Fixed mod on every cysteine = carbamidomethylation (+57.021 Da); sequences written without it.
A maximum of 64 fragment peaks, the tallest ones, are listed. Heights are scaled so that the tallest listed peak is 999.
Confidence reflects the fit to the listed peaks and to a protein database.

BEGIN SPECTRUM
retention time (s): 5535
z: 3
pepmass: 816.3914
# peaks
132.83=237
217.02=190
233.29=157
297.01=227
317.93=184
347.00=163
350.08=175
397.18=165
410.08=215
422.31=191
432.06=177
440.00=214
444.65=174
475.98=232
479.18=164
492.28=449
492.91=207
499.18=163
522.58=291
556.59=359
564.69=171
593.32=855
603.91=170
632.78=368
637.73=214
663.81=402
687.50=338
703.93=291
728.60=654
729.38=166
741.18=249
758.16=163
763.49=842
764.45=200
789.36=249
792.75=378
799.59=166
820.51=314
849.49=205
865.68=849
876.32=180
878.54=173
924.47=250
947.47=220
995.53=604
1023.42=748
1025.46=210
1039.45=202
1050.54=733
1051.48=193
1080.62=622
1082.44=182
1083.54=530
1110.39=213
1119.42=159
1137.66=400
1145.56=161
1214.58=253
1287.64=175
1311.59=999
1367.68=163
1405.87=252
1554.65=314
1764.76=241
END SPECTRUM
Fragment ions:
  492.28 y4
  593.32 y5
  763.49 y7
  1050.54 y10
  1367.68 y13
  1082.44 y21^2
  1110.39 y22^2
  432.06 b4
  217.02 b4^2
  410.08 b8^2
  876.32 b9
  1023.42 b10
  1080.62 b11
  792.75 b16^2
  703.93 y14-H2O^2
  764.45 y7+i
  1051.48 y10+i
Possible identities:
1) GR(me)GFAGVCGFGGPYGETVATGPYR 0.80
2) anything else 0.20
Precursor neutral mass: 2446.152 Da

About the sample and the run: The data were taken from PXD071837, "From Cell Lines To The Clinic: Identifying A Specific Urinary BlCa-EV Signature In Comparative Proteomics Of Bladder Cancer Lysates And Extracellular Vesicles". Sample organism: Homo sapiens. Digest: trypsin. Fragmentation was carried out by HCD, with Orbitrap Eclipse as the instrument. Low-resolution MS/MS; allow 0.5 m/z on fragment masses.